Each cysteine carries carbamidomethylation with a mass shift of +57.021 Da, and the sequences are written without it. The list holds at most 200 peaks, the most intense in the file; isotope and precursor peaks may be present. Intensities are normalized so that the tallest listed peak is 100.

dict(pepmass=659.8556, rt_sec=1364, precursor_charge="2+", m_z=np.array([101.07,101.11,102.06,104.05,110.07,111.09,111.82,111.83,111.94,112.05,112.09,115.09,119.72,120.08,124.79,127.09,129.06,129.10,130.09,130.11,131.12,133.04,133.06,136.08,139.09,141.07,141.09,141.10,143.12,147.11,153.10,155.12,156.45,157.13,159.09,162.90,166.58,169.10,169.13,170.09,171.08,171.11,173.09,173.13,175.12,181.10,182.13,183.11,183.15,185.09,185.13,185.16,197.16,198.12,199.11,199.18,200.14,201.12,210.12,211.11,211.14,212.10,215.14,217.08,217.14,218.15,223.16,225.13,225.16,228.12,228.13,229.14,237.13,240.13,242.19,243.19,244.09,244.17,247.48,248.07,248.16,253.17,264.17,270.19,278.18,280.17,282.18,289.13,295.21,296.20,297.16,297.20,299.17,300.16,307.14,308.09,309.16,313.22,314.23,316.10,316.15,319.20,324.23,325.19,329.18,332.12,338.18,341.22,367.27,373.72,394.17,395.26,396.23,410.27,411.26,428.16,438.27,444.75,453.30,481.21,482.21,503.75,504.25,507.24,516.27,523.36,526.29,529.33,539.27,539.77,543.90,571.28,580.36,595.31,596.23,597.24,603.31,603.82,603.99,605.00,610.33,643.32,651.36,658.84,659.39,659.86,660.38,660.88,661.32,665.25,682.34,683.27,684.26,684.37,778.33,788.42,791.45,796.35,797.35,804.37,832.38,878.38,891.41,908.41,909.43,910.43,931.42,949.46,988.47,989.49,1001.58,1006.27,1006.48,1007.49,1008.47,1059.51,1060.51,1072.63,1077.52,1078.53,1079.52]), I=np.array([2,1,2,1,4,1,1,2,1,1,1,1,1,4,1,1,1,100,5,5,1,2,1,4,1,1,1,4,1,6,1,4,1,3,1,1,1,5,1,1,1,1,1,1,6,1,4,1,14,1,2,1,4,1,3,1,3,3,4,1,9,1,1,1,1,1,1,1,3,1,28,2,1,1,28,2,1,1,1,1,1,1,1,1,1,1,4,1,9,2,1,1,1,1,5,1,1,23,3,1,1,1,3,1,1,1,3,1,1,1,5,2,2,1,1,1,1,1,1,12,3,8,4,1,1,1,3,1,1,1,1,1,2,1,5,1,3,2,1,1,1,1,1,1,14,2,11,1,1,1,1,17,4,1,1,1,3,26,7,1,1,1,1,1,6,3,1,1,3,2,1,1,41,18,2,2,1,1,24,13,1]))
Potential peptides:
#1 LKAPILSDSSCK - 0.99
Mods: only the fixed ones | Monoisotopic mass: 1317.6962 Da | Precursor mass error: +0.3 ppm | Protein: Serine protease 1 (PRSS1, P00760) | Position in protein: 161-172 | Species: Bos taurus | Neutral mass: 1317.697 Da | Specificity: one end was not made by the enzyme
Interpreted peaks: 147.11 (y1); 307.14 (y2); 394.17 (y3); 481.21 (y4); 596.23 (y5); 683.27 (y6); 796.35 (y7); 909.43 (y8); 1006.48 (y9); 503.75 (y9^2); 1077.52 (y10); 539.27 (y10^2); 603.31 (y11^2); 242.19 (b2); 313.22 (b3); 410.27 (b4); 523.36 (b5); 129.10 (y1-18); 130.09 (y1-17); 289.13 (y2-18); 665.25 (y6-18); 778.33 (y7-18); 988.47 (y9-18); 1059.51 (y10-18); 225.16 (b2-17); 295.21 (b3-18); 296.20 (b3-17); 141.10 (internal AP-28); 169.10 (internal AP); 173.13 (internal LS-28); 183.11 (internal LS-18); 183.15 (internal PI-28); 200.14 (internal KA); 201.12 (internal LS); 211.14 (internal PI); 248.07 (internal SC); 282.18 (internal API); 316.15 (internal LSD); 324.23 (internal PIL); 395.26 (internal APIL); 411.26 (internal PILS); 526.29 (internal PILSD); 101.11 (imm K); 133.04 (imm C(cam)); 130.11 (y1-18 isotope); 243.19 (b2 isotope); 297.20 (b3-17 isotope); 314.23 (b3 isotope); 482.21 (y4 isotope); 504.25 (y9^2 isotope); 539.77 (y10^2 isotope); 597.24 (y5 isotope); 603.82 (y11^2 isotope); 684.26 (y6 isotope); 797.35 (y7 isotope); 910.43 (y8 isotope); 1007.49 (y9 isotope); 1060.51 (y10-18 isotope); 1078.53 (y10 isotope); 1079.52 (y10 2nd isotope)

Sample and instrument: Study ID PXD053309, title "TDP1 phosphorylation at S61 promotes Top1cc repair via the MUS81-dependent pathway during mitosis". In terms of species, the sample is from Homo sapiens. Proteins were digested with trypsin. These are HCD spectra acquired on Q Exactive.